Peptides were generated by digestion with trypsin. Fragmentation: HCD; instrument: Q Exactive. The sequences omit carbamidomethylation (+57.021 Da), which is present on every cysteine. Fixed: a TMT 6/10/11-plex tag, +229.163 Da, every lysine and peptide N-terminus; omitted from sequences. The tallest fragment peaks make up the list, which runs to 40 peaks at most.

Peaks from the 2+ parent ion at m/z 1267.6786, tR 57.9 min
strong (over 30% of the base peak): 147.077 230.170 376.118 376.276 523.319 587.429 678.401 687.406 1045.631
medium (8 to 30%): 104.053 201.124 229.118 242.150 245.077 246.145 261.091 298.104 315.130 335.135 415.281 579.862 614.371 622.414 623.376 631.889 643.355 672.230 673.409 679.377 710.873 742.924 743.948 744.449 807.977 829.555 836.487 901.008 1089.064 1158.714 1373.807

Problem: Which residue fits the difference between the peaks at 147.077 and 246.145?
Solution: A gap of 99.068 fits valine (V), residue mass 99.068.

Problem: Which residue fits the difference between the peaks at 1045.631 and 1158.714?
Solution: Gap of 113.083 observed, consistent with residue mass 113.084 for leucine or isoleucine (L/I).

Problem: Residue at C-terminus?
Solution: Glutamine, written Q.

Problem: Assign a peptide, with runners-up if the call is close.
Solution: KLETDISQIQGEMEDIVQ
Conf.: 99%
Also possible: nothing close

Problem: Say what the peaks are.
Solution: 147.077 -> y1 | 246.145 -> y2 | 587.429 -> b1 | 829.555 -> b3 | 1045.631 -> b5 | 1158.714 -> b6 | 1373.807 -> b8 | 743.948 -> b9^2+ | 807.977 -> b10^2+ | 836.487 -> b11^2+ | 901.008 -> b12^2+ | 229.118 -> y2-NH3 | 315.130 -> internal QGE | 376.118 -> internal MED | 104.053 -> imm. M | 230.170 -> intact tag | 744.449 -> b9^2+ isotope

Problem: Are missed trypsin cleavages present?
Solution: 1 (after K1).